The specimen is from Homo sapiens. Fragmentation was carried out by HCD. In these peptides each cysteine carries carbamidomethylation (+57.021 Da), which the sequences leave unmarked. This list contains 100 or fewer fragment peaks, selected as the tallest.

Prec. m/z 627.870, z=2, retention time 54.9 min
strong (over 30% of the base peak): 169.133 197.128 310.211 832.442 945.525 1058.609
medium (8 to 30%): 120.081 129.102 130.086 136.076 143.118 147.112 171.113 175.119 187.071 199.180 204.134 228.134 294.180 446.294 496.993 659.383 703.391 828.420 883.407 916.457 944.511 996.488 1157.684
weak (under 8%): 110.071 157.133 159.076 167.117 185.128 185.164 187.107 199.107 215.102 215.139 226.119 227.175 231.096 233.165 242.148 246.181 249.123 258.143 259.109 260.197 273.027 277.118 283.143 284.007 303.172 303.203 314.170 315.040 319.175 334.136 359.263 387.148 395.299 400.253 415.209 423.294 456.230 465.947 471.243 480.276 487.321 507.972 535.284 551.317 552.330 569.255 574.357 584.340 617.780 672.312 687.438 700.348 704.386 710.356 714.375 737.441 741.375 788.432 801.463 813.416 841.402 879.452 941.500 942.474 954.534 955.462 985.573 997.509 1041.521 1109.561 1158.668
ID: PVLLEEQSIVK, confident
Modifications: none
Cleavages seen: 10 of 10
Protein match: CTP synthase 2 (CTPS2, Q9NRF8)
Order taken from the database: none
Explained peaks: 147.112 = y1; 246.181 = y2; 359.263 = y3; 446.294 = y4; 574.357 = y5; 703.391 = y6; 832.442 = y7; 945.525 = y8; 1058.609 = y9; 1157.684 = y10; 197.128 = b2; 310.211 = b3; 423.294 = b4; 552.330 = b5; 129.102 = y1-H2O; 130.086 = y1-NH3; 879.452 = b8-NH3; 169.133 = a2; 395.299 = a4; 199.180 = internal LL-CO; 227.175 = internal LL; 387.148 = internal EEQ